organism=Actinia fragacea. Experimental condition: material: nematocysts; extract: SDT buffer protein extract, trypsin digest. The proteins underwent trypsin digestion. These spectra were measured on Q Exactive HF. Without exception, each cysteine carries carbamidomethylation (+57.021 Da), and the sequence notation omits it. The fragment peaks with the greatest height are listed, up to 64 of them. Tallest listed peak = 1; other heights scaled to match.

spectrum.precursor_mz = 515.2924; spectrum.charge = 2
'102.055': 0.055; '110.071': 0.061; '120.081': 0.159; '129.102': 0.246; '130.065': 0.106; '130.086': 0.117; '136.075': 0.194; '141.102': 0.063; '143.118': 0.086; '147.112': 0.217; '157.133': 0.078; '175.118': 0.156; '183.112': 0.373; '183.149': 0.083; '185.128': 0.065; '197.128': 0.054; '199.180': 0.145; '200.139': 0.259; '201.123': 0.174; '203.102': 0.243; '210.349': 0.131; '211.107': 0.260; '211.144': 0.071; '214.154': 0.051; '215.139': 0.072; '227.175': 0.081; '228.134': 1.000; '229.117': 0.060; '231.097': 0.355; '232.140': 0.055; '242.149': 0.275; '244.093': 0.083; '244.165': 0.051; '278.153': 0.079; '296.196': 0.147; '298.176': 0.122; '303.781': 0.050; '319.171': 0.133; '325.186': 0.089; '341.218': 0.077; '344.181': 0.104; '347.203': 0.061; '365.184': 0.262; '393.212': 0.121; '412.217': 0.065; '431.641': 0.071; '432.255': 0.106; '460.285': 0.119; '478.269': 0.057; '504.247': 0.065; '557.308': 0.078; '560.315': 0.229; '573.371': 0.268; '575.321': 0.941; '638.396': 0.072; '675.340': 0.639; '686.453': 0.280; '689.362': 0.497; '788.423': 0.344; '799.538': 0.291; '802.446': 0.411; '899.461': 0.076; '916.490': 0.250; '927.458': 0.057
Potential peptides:
1. LNINPLSMK: 99%
Modified residues: none
Formula: C45H80N12O13S
Theoretical neutral mass: 1028.5689 Da
Share of listed intensity explained: 51%
Backbone bonds with an ion: 8 of 8
Protein match: Dedicator of cytokinesis protein 1-like (LOC116287091, A0A6P8H1P1)
Measured neutral mass: 1028.570 Da
Stretches of unproven order: none
Marked peaks: b2 = 228.134; y5 = 575.321; y6 = 689.362; y7 = 802.446; int LS-H2O = 183.112; y3 = 365.184; b2-NH3 = 211.107; a2 = 200.139; y8 = 916.490; y1-H2O = 129.102; y1 = 147.112; int LS = 201.123; int PLS = 298.176; y7-NH3++ = 393.212; y1-NH3 = 130.086; int INP = 325.186; int PL-CO = 183.149; y2 = 278.153; y5-H2O = 557.308; b3 = 341.218; y8-NH3 = 899.461; int PL = 211.144; int NPLS = 412.217; y4 = 478.269